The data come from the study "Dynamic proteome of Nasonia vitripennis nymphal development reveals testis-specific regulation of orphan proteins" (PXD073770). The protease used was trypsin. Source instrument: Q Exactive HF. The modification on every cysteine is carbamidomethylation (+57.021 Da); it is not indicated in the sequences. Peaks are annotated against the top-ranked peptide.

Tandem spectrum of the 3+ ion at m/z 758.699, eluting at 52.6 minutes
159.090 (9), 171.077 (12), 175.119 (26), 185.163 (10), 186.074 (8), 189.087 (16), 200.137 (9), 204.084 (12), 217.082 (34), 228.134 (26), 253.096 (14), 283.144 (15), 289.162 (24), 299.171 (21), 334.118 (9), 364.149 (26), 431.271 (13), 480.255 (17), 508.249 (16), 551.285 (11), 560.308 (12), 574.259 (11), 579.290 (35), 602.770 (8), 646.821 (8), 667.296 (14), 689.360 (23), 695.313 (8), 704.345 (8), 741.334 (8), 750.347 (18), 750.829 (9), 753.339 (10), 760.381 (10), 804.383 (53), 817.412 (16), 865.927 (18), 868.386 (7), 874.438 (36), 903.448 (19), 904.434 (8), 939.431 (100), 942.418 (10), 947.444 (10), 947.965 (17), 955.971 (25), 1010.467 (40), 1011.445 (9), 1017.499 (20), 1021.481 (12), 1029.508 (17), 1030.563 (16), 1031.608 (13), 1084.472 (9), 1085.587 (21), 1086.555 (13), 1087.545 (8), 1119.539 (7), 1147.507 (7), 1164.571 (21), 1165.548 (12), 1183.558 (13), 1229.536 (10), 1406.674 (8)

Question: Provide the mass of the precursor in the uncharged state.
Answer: Take the m/z, subtract 1.00728, multiply what remains by 3, and you get 2273.075 Da.

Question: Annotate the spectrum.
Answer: 175.119 y1 +R; 431.271 y4 +AGK; 560.308 y5 +E; 689.360 y6 +E; 804.383 y7 +D; 903.448 y8 +V; 1017.499 y9 +N; 1164.571 y10 +F; 646.821 y11++ +K; 817.412 y14++ +NLN; 874.438 y15++ +N; 955.971 y16++ +Y; 1029.508 y17++ +F; 217.082 b2 +TD; 364.149 b3 +F; 868.386 b7; 865.927 y15-NH3++; 947.444 y16-NH3++; 189.087 a2

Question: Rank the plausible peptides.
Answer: TDFYNNLNKFNVDEEAGKR 0.99

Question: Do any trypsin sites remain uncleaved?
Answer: 2 (after K9 and K18).

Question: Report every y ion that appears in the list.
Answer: y1, y4, y5, y6, y7, y8, y9, y10, y11, y14, y15, y16 and y17.

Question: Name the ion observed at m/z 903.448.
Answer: The ion at m/z 903.448 is y8, corresponding to the last 8 residues (VDEEAGKR), charge 1+.